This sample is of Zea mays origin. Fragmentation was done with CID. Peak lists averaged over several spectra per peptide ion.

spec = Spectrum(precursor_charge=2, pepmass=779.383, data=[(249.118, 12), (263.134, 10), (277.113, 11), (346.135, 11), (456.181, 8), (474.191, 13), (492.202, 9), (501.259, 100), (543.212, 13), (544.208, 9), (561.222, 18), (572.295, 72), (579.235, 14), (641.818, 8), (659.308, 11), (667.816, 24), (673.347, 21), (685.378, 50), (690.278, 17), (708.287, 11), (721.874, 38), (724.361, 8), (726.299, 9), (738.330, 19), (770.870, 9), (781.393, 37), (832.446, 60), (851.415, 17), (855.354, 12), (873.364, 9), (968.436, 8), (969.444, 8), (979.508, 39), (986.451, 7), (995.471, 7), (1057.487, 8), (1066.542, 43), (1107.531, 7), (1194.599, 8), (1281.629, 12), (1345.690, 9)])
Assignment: EFSQSFFLAPQEK (confidence 0.99)
Modified residues: none; Theoretical neutral mass: 1556.7511 Da; Bond coverage: 8 of 12; Order not shown by the fragments: E1-F2, P10-K13
Explained peaks:
  501.259 y4+
  572.295 y5+
  685.378 y6+
  832.446 y7+
  979.508 y8+
  1066.542 y9+
  1194.599 y10+
  1281.629 y11+
  277.113 b2+
  492.202 b4+
  579.235 b5+
  726.299 b6+
  873.364 b7+
  986.451 b8+
  1057.487 b9+
  346.135 b3-H2O+
  474.191 b4-H2O+
  561.222 b5-H2O+
  708.287 b6-H2O+
  855.354 b7-H2O+
  968.436 b8-H2O+
  249.118 a2+
  969.444 b8-H2O+ isotope